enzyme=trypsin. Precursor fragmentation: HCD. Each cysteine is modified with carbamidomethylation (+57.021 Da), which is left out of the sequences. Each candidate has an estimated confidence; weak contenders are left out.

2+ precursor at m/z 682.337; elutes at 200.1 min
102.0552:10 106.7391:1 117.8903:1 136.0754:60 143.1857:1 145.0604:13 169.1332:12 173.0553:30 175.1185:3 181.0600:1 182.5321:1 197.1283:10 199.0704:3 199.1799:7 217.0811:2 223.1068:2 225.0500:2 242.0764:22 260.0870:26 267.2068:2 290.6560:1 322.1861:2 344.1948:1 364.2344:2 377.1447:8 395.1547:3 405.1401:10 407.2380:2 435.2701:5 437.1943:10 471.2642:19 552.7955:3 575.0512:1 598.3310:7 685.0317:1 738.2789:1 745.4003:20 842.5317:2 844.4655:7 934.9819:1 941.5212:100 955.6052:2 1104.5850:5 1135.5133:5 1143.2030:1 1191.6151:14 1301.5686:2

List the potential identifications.
[+43.0058]-ESYPVFYLFR
Posterior probability: 0.99

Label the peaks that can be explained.
175.1185 -> y1 +R; 322.1861 -> y2 +F; 435.2701 -> y3 +L; 598.3310 -> y4 +Y; 745.4003 -> y5 +F; 844.4655 -> y6 +V; 941.5212 -> y7 +P; 471.2642 -> y7++; 1104.5850 -> y8 +Y; 552.7955 -> y8++; 1191.6151 -> y9 +S; 173.0553 -> b1 +[+43.0058]-E; 260.0870 -> b2 +S; 242.0764 -> b2-H2O; 405.1401 -> b3-H2O; 145.0604 -> a1; 395.1547 -> a3; 169.1332 -> internal PV-CO; 197.1283 -> internal PV; 344.1948 -> internal PVF; 102.0552 -> imm. E; 136.0754 -> imm. Y

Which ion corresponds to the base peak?
The peak at m/z 941.5212 comes from y7, that is, the last 7 residues (PVFYLFR), charge 1+.

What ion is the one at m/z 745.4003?
m/z 745.4003 = y5; the last 5 residues (FYLFR), charge 1+.